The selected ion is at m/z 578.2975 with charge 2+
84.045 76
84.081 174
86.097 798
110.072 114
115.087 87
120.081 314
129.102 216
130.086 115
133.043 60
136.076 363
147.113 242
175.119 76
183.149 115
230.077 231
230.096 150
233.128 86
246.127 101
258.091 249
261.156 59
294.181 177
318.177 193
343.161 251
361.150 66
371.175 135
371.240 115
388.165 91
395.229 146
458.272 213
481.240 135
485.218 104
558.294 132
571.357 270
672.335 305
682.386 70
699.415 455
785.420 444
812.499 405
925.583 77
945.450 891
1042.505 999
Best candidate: LPC(+57.02)INYTFK
Confidence in the match: 0.99
Chemical formula: C54H82N12O14S
Calculated monoisotopic mass: 1154.5794 Da
Intensity explained: 67%
Bonds covered: 8 of 8
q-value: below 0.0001
Observed mass: 1154.580 Da
Peak identities: 1042.505 y8 | 945.450 y7 | 86.097 Imm-L/I | 785.420 y6 | 136.076 Imm-Y | 120.081 Imm-F | 672.335 y5 | 258.091 int(PC(+57.02)) | 147.113 y1 | 129.102 y1-H2O | 294.181 y2 | 84.081 Imm-K-NH3 | 230.096 int(PC(+57.02)-CO) | 395.229 y3 | 371.175 b3 | 558.294 y4 | 183.149 a2 | 130.086 y1-NH3 | 485.218 int(PC(+57.02)IN) | 388.165 int(C(+57.02)IN) | 133.043 Imm-C(cam)

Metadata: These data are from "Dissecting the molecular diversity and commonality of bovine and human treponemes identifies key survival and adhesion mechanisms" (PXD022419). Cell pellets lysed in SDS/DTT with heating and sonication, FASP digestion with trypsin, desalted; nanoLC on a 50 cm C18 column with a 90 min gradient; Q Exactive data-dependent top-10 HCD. Sample details: organism: Treponema phagedenis; material: cell pellet. Proteins were cut into peptides with trypsin. Instrument | Q Exactive.